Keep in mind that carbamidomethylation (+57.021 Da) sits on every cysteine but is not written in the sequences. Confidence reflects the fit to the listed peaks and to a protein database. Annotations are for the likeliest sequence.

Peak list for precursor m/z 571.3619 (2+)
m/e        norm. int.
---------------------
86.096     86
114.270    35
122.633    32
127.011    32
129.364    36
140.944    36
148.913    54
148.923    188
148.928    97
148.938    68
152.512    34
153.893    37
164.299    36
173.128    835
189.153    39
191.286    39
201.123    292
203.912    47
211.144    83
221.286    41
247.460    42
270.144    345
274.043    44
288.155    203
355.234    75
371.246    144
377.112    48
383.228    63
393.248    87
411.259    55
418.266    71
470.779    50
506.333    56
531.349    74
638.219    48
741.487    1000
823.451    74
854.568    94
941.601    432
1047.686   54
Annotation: {"418.266": "y4", "531.349": "y5 +L", "741.487": "y7 +PL", "371.246": "y7(2+)", "854.568": "y8 +L", "941.601": "y9 +S", "201.123": "b2 +SL", "288.155": "b3 +S", "270.144": "b3-H2O", "383.228": "b4-H2O", "173.128": "a2", "211.144": "internal-LP", "411.259": "internal-LSLP", "86.096": "L/I immonium"}
Possible identities: {"SLSLPLLSLAK": "99%"}
Mods: none | Elemental formula: C53H96N12O15 | Mass error: -2.2 ppm | Explained intensity: 73% | Bonds covered: 5 of 10 | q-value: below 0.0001 | Order not fixed by the main ion series: S1-L2, P5-L6, S8-K11

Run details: Species: Prevotella intermedia ATCC 25611 = DSM 20706. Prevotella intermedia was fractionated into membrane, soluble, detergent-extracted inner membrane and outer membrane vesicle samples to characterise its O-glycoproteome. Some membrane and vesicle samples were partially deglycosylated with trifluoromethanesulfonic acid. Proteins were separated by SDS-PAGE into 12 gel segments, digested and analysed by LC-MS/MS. Conditions of this sample: strain: ATCC 25611. The enzyme used for digestion was trypsin. The data come from Orbitrap Fusion Lumos.